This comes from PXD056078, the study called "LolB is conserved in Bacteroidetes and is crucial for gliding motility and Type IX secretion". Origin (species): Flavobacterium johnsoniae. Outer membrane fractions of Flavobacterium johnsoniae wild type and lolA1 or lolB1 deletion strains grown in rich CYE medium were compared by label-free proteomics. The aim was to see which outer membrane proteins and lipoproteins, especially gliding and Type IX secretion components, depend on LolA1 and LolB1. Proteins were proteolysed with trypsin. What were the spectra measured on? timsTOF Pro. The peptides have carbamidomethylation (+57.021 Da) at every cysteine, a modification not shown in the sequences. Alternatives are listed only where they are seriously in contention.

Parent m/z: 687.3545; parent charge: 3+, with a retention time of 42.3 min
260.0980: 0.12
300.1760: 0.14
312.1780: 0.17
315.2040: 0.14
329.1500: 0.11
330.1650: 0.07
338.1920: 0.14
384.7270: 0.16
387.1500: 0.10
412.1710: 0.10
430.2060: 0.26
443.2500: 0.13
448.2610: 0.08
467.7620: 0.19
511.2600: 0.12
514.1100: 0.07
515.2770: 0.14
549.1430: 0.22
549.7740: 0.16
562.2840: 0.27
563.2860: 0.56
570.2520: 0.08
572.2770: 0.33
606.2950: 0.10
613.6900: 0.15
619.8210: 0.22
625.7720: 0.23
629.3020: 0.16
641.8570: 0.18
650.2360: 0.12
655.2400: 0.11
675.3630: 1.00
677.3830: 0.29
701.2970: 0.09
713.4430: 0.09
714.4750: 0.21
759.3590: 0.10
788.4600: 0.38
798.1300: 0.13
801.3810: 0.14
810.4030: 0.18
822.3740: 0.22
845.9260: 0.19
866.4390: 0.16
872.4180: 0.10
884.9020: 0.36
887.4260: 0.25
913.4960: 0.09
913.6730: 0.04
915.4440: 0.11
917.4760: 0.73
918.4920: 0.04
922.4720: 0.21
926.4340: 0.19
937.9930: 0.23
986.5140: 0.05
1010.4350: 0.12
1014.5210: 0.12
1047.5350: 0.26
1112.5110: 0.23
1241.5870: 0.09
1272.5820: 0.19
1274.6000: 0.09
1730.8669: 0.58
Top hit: DTIIDKDNVEEIIDSNVK (prob. 0.99)
PTMs: none
Precursor mass error: +4.6 ppm
Backbone bonds with an ion: 9 of 17
Protein's organism: Flavobacterium johnsoniae
Neutral mass: 2059.042 Da
Peaks accounted for:
675.3630	y6
917.4760	y8
1730.8669	y15
563.2860	b10-H2O++
788.4600	y7
572.2770	b10++
562.2840	y5
922.4720	y16++
1272.5820	b11
338.1920	y6++
443.2500	b4
1014.5210	b9
915.4440	b8
913.4960	y16-H2O++
330.1650	b3
986.5140	a9